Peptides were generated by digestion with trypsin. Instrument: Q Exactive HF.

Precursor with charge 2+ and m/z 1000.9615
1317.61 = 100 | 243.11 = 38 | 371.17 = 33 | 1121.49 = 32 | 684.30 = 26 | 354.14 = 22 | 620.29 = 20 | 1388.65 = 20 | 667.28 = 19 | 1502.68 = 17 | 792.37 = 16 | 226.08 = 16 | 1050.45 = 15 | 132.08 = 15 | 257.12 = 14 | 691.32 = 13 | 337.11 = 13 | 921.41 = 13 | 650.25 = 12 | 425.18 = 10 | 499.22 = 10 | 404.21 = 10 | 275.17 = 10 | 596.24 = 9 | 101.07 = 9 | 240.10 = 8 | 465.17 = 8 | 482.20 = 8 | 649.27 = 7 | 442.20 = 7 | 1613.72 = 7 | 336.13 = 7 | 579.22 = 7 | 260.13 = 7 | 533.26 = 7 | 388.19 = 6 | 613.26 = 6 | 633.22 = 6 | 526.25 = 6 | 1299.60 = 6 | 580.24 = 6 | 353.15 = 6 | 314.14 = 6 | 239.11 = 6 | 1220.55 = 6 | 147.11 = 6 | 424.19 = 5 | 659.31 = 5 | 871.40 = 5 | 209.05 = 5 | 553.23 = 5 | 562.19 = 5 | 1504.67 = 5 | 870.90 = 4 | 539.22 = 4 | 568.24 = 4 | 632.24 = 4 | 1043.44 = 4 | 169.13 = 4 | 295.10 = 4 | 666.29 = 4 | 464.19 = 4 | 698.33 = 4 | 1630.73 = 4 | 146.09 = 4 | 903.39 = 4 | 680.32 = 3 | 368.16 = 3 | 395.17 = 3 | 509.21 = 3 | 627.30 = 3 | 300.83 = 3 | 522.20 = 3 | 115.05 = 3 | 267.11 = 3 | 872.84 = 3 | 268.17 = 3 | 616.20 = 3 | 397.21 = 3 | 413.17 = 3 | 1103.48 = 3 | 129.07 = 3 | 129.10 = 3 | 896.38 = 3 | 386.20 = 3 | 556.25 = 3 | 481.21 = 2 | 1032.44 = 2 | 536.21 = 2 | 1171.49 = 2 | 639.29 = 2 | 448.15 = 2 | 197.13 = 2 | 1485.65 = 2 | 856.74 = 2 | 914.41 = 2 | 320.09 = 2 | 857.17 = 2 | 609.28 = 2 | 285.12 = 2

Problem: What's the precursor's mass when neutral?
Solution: 1999.908 Da, found by subtracting 1.00728 from the m/z and multiplying the difference by 2.

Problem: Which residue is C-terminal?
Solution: K, that is, lysine.

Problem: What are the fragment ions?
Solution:
y13: 1317.61
b2: 243.11
b3: 371.17
y11: 1121.49
b6: 684.30
b3-NH3: 354.14
y6: 620.29
y14: 1388.65
b6-NH3: 667.28
y15: 1502.68
y8: 792.37
b2-NH3: 226.08
y10: 1050.45
internal QQ: 257.12
y7: 691.32
y9: 921.41
b4: 499.22
y4: 404.21
y3: 275.17
b5-NH3: 596.24
imm. Q: 101.07
b4-NH3: 482.20
internal QQNA: 442.20
y16-NH3: 1613.72
y5: 533.26
b5: 613.26
internal PVAEE: 526.25
y13-H2O: 1299.60
b3-H2O: 353.15
internal QNA: 314.14
y12: 1220.55
y1: 147.11
y13++: 659.31
y17-NH3++: 871.40
y17-H2O++: 870.90
internal PV-CO: 169.13
b6-H2O: 666.29
y9-H2O: 903.39
internal PVAEET: 627.30
internal APV: 268.17
internal PVAE: 397.21
y11-H2O: 1103.48
internal GA: 129.07
y1-H2O: 129.10
y4-H2O: 386.20
b4-H2O: 481.21
y10-H2O: 1032.44
internal PV: 197.13
y15-NH3: 1485.65

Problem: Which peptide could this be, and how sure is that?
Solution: NQQQNAPVAEETASEEGAK
Conf.: secure, 99%
Alternative assignments: none found